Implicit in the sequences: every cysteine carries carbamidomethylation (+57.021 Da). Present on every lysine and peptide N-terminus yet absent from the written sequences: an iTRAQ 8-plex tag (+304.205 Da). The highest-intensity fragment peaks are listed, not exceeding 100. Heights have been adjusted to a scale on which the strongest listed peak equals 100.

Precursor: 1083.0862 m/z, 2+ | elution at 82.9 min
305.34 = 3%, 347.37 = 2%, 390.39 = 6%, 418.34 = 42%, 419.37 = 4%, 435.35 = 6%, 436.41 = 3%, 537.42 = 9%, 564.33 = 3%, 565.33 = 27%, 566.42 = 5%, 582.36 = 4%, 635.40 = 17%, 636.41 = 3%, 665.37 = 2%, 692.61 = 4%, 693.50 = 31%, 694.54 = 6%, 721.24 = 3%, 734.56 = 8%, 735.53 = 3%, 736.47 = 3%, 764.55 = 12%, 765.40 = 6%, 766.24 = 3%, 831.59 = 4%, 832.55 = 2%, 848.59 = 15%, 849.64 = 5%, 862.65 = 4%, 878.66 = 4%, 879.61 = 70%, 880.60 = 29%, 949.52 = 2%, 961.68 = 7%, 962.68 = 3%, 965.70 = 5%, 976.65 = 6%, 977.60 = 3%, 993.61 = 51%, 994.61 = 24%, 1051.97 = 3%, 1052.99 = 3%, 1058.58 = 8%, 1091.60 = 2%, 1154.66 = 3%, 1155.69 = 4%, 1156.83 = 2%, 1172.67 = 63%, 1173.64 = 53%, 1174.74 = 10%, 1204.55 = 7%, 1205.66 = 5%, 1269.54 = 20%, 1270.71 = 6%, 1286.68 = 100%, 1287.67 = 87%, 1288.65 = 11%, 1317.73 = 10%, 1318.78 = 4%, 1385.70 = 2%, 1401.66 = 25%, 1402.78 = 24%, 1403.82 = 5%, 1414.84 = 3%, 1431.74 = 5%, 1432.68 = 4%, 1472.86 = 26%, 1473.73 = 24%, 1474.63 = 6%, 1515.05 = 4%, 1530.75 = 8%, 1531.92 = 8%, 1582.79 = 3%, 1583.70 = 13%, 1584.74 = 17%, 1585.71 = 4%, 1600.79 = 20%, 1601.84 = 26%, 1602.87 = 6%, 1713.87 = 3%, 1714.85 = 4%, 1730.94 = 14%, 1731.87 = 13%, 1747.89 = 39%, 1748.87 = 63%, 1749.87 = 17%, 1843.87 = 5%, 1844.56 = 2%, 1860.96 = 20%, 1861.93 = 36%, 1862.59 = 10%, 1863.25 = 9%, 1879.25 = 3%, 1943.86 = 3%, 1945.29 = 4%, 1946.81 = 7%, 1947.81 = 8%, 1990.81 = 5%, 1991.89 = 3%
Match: LFQADNPNLNVAEFLR
Estimated probability: 0.99
Other contenders: n/a
Formula: C91[13C]7H153N26[15N]O28; Precursor error: -0.2 ppm; Cleavages seen: 12 of 15; Source protein: RCG56860, isoform CRA_a (Zcchc18, A6KNV0); Location: 145-160; Measured neutral mass: 2164.158 Da; Order taken from the database: P7-N8, F14-R16
What each peak is:
mz,ion
435.35,y3
564.33,y4
635.40,y5
734.56,y6
848.59,y7
961.68,y8
1172.67,y10
1286.68,y11
1401.66,y12
1472.86,y13
1600.79,y14
1747.89,y15
418.34,b1
565.33,b2
693.50,b3
764.55,b4
879.61,b5
993.61,b6
1204.55,b8
1317.73,b9
1431.74,b10
1530.75,b11
1601.84,b12
1730.94,b13
831.59,y7-NH3
1058.58,y9-NH3
1154.66,y10-H2O
1155.69,y10-NH3
1269.54,y11-NH3
1582.79,y14-H2O
862.65,b5-NH3
976.65,b6-NH3
1414.84,b10-NH3
1584.74,b12-NH3
1713.87,b13-NH3
1860.96,b14-NH3
390.39,a1
537.42,a2
665.37,a3
965.70,a6
1583.70,b12-H2O or y14-NH3
419.37,b1 isotope
566.42,b2 isotope
636.41,y5 isotope
694.54,b3 isotope
735.53,y6 isotope
765.40,b4 isotope
832.55,y7-NH3 isotope
849.64,y7 isotope
880.60,b5 isotope
962.68,y8 isotope
977.60,b6-NH3 isotope
994.61,b6 isotope
1156.83,y10-NH3 isotope
1173.64,y10 isotope
1205.66,b8 isotope
1270.71,y11-NH3 isotope
1287.67,y11 isotope
1318.78,b9 isotope
1402.78,y12 isotope
1432.68,b10 isotope
1473.73,y13 isotope
1531.92,b11 isotope
1585.71,b12-NH3 isotope
1602.87,b12 isotope
1731.87,b13 isotope

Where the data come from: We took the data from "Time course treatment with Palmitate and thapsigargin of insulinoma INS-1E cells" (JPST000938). The origin of the sample is Rattus rattus. Digestion protease: trypsin. Peptides were fragmented with CID and the spectra were recorded on LTQ Orbitrap Velos. Fragment masses are of low resolution, good to about 0.5 m/z.